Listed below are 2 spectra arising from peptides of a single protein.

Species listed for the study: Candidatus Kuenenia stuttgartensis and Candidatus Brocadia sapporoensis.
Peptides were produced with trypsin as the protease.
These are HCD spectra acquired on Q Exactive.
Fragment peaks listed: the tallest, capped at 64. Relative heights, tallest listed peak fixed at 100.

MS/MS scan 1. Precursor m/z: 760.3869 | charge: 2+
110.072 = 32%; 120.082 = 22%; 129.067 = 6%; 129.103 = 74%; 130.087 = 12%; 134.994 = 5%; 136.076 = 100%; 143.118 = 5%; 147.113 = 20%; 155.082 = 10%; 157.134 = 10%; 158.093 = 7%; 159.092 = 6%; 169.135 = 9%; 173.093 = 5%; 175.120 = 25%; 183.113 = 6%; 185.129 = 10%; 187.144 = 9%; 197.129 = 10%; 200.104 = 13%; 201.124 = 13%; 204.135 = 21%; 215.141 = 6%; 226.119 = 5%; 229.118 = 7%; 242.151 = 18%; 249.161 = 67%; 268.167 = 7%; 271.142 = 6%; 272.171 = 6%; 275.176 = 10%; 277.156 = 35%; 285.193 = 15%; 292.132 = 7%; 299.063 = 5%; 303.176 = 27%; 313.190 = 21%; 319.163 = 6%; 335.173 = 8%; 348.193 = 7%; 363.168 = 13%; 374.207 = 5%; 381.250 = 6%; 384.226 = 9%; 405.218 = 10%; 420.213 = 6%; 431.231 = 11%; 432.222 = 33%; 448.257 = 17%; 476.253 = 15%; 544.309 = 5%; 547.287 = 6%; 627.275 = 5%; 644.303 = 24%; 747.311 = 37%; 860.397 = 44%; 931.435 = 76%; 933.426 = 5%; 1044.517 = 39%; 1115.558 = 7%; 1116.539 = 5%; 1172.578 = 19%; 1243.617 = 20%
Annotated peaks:
  175.120 y1 +R
  303.176 y3 +AG
  432.222 y4 +E
  644.303 y6 +PD
  747.311 y7 +C
  860.397 y8 +I
  931.435 y9 +A
  1044.517 y10 +I
  1115.558 y11 +A
  1172.578 y12 +G
  1243.617 y13 +A
  277.156 b2 +YL
  348.193 b3 +A
  405.218 b4 +G
  476.253 b5 +A
  158.093 y1-NH3
  627.275 y6-NH3
  249.161 a2
  448.257 a5
  129.067 internal AG
  157.134 internal LA-CO
  185.129 internal LA
  200.104 internal AGA
  242.151 internal LAG
  313.190 internal LAGA
  136.076 Imm-Y
Best candidate: YLAGAIAICPDEAGR
Assignment confidence: firm, 99%
Close rivals: none in contention

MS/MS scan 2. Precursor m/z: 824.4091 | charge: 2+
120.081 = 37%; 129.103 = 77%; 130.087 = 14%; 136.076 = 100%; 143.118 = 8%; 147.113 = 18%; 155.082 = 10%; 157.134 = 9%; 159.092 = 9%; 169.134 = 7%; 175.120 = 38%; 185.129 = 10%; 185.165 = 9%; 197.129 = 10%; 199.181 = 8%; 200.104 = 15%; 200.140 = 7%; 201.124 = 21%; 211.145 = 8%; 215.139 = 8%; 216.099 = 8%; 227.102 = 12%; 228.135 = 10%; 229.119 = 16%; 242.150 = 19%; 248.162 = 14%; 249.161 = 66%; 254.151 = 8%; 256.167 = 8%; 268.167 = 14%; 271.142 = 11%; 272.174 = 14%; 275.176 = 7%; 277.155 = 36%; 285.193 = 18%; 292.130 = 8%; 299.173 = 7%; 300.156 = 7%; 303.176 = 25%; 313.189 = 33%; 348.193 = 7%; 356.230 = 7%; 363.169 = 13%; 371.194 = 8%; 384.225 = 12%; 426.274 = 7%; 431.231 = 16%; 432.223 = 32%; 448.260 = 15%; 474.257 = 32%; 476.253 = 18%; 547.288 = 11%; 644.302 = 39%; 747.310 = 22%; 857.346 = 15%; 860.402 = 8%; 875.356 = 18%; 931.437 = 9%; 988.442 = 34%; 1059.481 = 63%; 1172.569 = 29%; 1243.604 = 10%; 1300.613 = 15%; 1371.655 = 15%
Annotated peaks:
  303.176 y3 +GRA
  875.356 y8
  988.442 y9 +I
  1059.481 y10 +A
  1172.569 y11 +I
  1243.604 y12 +A
  1300.613 y13 +G
  1371.655 y14 +A
  277.155 b2 +YL
  348.193 b3 +A
  476.253 b5 +GA
  857.346 y8-H2O
  249.161 a2
  200.104 internal AGA
  242.150 internal LAG
  136.076 Imm-Y
Best candidate: YLAGAIAIC(cam)PDEAGRA
Assignment confidence: good, 90%
Close rivals: none in contention

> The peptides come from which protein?
Putative PQQ biosynthesis protein C (pqqC, Q1PYI1, Kuenenia stuttgartiensis).

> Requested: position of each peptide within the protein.
YLAGAIAICPDEAGR (57-71), YLAGAIAICPDEAGRA (57-72).

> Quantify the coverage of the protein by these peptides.
Coverage = 16/236 residues = 7%.